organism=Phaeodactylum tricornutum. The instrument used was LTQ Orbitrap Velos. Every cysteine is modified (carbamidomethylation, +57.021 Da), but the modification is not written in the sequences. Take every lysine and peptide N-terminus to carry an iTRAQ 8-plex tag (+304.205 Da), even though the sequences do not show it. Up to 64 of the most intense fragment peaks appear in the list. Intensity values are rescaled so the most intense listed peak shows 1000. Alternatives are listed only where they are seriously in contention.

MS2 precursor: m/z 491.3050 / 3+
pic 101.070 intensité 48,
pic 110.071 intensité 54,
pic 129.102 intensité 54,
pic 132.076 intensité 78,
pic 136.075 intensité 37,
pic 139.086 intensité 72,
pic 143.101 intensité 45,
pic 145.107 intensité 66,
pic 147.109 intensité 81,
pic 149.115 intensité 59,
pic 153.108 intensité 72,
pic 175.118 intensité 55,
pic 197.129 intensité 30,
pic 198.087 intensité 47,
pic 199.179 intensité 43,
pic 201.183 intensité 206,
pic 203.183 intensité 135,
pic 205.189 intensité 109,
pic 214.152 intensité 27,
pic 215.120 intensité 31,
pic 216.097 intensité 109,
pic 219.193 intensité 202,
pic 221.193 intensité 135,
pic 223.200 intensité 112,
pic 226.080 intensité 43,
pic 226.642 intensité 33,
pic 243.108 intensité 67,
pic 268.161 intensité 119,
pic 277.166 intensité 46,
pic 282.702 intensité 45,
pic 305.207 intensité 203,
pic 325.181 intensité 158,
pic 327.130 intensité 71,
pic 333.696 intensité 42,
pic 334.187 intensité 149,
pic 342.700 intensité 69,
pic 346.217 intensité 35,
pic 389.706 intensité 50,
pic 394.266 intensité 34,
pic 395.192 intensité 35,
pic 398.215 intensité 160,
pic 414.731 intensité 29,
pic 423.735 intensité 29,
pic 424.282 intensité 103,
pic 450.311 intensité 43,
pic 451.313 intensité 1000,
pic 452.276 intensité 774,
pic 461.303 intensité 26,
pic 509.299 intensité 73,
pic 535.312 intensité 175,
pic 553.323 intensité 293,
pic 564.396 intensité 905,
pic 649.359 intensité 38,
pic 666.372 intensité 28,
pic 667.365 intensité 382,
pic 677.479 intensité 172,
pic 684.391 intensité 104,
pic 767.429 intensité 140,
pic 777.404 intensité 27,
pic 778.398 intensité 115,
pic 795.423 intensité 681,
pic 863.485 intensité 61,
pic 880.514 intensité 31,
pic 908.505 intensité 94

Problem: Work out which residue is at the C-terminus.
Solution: Lysine (K).

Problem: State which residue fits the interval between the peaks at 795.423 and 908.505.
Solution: The interval measures 113.082 and matches leucine or isoleucine (L/I), residue mass 113.084.

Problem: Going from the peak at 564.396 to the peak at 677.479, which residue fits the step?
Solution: The residue matching the gap of 113.083 is leucine or isoleucine (L/I), residue mass 113.084.

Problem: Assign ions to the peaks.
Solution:
451.313	y1 +K
564.396	y2 +L
282.702	y2^2
677.479	y3 +L
795.423	b4
908.505	b5 +L
777.404	b4-18
666.372	a3
767.429	a4
880.514	a5
305.207	whole tag

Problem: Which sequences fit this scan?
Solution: M[+15.9949]ELTLLK [highly likely]

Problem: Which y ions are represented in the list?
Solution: y1, y2 and y3.

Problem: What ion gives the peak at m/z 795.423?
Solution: m/z 795.423 = b4; the first 4 residues (MELT), charge 1+.